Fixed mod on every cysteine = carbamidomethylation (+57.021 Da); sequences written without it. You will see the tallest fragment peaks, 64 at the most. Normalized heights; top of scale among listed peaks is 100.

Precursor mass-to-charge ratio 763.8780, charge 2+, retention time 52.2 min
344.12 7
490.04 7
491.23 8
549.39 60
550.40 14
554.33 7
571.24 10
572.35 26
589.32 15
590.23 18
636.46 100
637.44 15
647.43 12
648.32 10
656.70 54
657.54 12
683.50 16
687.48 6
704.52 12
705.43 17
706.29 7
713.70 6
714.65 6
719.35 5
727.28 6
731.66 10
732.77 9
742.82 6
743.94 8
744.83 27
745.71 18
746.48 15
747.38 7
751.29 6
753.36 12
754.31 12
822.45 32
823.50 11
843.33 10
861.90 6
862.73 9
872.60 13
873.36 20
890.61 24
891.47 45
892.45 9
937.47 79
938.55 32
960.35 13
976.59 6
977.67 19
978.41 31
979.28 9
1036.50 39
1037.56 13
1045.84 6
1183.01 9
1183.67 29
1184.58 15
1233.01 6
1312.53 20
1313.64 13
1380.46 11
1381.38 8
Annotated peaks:
y5: 549.39
y6 +S: 636.46
y7 +W: 822.45
y8 +D: 937.47
y9 +V: 1036.50
y10 +F: 1183.67
y11 +Q(deam): 1312.53
y11^2: 656.70
y12^2 +I: 713.70
b3 +TIQ(deam): 344.12
b4 +F: 491.23
b5 +V: 590.23
b6 +D: 705.43
b7 +W: 891.47
b8 +S: 978.41
b5-H2O: 572.35
b6-H2O: 687.48
b7-H2O: 873.36
b8-H2O: 960.35
y5 isotope: 550.40
y6 isotope: 637.44
b6 isotope: 706.29
y7 isotope: 823.50
b7 isotope: 892.45
y8 isotope: 938.55
b8 isotope: 979.28
y9 isotope: 1037.56
y10 isotope: 1184.58
y11 isotope: 1313.64
Sequence: TIQ(deam)FVDWSPTGFK 98%
Modified residues: deamidation on Q3 | Formula: C73H103N15O21 | Calculated mass: 1525.7453 Da | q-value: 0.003 | From protein: Tubulin alpha chain (TB927.1.2340, Q4GYY5) | Location: 340-352 | Organism: Trypanosoma brucei | Precursor neutral mass: 1525.741 Da

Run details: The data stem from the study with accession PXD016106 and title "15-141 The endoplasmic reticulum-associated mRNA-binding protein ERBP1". Organism(s): Trypanosoma brucei. Sample conditions: material: bloodstream-form cells, affinity-purified protein complexes; extract: tandem affinity purification eluate. The protease used was trypsin. Spectra from LTQ Orbitrap, fragmentation method CID. Fragment m/z values are accurate only to about 0.5.